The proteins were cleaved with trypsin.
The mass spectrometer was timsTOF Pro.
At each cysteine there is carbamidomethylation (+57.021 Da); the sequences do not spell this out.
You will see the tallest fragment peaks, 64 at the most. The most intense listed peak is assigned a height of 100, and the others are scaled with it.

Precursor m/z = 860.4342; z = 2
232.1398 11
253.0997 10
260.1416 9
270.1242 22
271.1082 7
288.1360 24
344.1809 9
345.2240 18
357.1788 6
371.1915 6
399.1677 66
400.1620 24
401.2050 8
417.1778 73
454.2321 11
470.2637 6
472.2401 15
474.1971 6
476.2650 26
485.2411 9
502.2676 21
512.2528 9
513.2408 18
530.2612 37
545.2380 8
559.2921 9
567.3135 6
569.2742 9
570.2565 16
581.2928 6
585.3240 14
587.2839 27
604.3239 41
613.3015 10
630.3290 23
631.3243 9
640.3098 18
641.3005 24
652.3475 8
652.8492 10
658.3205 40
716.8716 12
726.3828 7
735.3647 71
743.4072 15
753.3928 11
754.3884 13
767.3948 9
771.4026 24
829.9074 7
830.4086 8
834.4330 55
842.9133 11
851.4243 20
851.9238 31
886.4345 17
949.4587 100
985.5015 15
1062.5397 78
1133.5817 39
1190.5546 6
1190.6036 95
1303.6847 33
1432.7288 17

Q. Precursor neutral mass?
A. 1718.854 Da, obtained as 2 × (m/z − 1.00728).

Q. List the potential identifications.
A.
1) WTELGALDVMQMLGR - 0.99

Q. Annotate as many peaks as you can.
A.
| m/z | ion |
|---|---|
| 232.1398 | y2+ |
| 260.1416 | a2+ |
| 270.1242 | b2-H2O+ |
| 288.1360 | b2+ |
| 344.1809 | internal-TEL |
| 345.2240 | y3+ |
| 357.1788 | internal-GALD |
| 371.1915 | internal-ELGA |
| 399.1677 | b3-H2O+ |
| 401.2050 | internal-TELG |
| 417.1778 | b3+ |
| 476.2650 | y4+ |
| 502.2676 | a4+ |
| 512.2528 | b4-H2O+ |
| 530.2612 | b4+ |
| 559.2921 | a5+ |
| 569.2742 | b5-H2O+ |
| 587.2839 | b5+ |
| 604.3239 | y5+ |
| 630.3290 | a6+ |
| 640.3098 | b6-H2O+ |
| 652.3475 | y12++ |
| 652.8492 | y12++ iso1 |
| 658.3205 | b6+ |
| 716.8716 | y13++ |
| 735.3647 | y6+ |
| 743.4072 | a7+ |
| 753.3928 | b7-H2O+ |
| 767.3948 | y14++ |
| 771.4026 | b7+ |
| 834.4330 | y7+ |
| 851.4243 | parent-H2O++ |
| 851.9238 | parent-NH3++ |
| 886.4345 | b8+ |
| 949.4587 | y8+ |
| 985.5015 | b9+ |
| 1062.5397 | y9+ |
| 1133.5817 | y10+ |
| 1190.6036 | y11+ |
| 1303.6847 | y12+ |
| 1432.7288 | y13+ |

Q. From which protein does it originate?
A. U5 small nuclear ribonucleoprotein 200 kDa helicase (IZO911_LOCUS19312, A0A818RFC9, Adineta steineri), residues 843 to 857 (not unique: other genes encoding it, 5).

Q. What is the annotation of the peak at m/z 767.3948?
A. m/z 767.3948 is assigned as y14++, that is, the last 14 residues (TELGALDVMQMLGR), charge 2+.

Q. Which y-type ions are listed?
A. y2, y3, y4, y5, y6, y7, y8, y9, y10, y11, y12, y13 and y14.

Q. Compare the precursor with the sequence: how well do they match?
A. Referenced to the computed m/z of 860.4315, the error is +3.2 ppm.